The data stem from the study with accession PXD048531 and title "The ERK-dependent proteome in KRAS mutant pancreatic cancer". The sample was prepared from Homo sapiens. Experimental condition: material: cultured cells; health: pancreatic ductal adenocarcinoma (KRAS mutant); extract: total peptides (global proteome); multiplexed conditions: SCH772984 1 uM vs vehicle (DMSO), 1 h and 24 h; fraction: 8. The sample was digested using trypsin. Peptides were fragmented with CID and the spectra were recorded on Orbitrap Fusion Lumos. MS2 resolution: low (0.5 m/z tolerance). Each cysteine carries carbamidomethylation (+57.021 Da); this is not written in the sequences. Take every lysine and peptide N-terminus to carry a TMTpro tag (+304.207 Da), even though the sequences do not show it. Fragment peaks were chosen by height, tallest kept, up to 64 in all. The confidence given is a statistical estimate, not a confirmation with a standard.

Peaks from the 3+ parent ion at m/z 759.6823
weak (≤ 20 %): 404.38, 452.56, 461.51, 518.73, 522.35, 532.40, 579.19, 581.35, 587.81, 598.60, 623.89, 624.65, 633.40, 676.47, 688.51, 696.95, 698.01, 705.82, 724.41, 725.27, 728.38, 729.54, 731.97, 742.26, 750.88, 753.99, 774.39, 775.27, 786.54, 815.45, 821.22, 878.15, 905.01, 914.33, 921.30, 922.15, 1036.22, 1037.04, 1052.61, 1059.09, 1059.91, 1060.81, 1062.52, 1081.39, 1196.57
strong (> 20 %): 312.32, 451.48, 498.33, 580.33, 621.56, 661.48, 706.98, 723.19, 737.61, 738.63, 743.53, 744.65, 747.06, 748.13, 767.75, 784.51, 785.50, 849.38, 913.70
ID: VQTQCDCCFLYWHR
How sure: confident, 99%
Other candidates: none in contention
Mods: only the fixed ones
Precursor error: +0.0 ppm
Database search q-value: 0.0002
Source protein: WASH complex subunit 4 (WASHC4, Q2M389)
Taxon: Homo sapiens
Precursor neutral mass: 2276.025 Da
Order not shown by the fragments: Q4-D6, C8-F9, H13-R14
Peak labels: 312.32 -> y2, 404.38 -> b1, 461.51 -> y6++ or b5++, 498.33 -> y3, 532.40 -> b2, 621.56 -> y8++, 633.40 -> b3, 661.48 -> y4, 743.53 -> b4-H2O or b9-H2O++, 753.99 -> parent-H2O+++, 774.39 -> y5, 1081.39 -> y7, 1196.57 -> b7